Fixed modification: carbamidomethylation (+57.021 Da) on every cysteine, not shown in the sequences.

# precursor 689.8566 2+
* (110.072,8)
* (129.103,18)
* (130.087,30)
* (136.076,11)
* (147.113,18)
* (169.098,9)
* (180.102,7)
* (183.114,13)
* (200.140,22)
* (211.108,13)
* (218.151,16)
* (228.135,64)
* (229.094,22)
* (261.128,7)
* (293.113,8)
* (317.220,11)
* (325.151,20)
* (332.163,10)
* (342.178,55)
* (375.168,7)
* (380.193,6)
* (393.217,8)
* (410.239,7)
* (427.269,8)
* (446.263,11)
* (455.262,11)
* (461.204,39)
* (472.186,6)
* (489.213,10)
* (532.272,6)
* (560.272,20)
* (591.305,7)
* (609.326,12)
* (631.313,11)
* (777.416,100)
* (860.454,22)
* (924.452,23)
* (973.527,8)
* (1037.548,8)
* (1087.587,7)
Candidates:
1. INNLM[+15.9949]PAYEVAK [confident]
Intensity explained: 89%
Backbone bonds with an ion: 9 of 11
Neutral mass: 1377.699 Da
Order not fixed by the main ion series: I1-N2, P6-A7
Peak annotations: 147.113: y1 +K | 218.151: y2 +A | 317.220: y3 +V | 446.263: y4 +E | 609.326: y5 +Y | 777.416: y7 +PA | 924.452: y8 +M[+15.9949] | 228.135: b2 +IN | 342.178: b3 +N | 455.262: b4 +L | 129.103: y1-H2O | 130.087: y1-NH3 | 860.454: y8-CH4SO | 973.527: y9-CH4SO | 1087.587: y10-CH4SO | 211.108: b2-NH3 | 325.151: b3-NH3 | 200.140: a2 | 427.269: a4 | 169.098: internal PA | 229.094: internal NN | 261.128: internal LM[+15.9949] | 293.113: internal YE | 332.163: internal PAY | 375.168: internal NLM[+15.9949] | 461.204: internal PAYE | 489.213: internal NNLM[+15.9949] | 560.272: internal PAYEV | 631.313: internal PAYEVA | 136.076: immonium Y

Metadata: Experimental condition: organism: Mus musculus; material: G1E-ΔEnh cells, anti-HA pulldown. The instrument used was Q Exactive.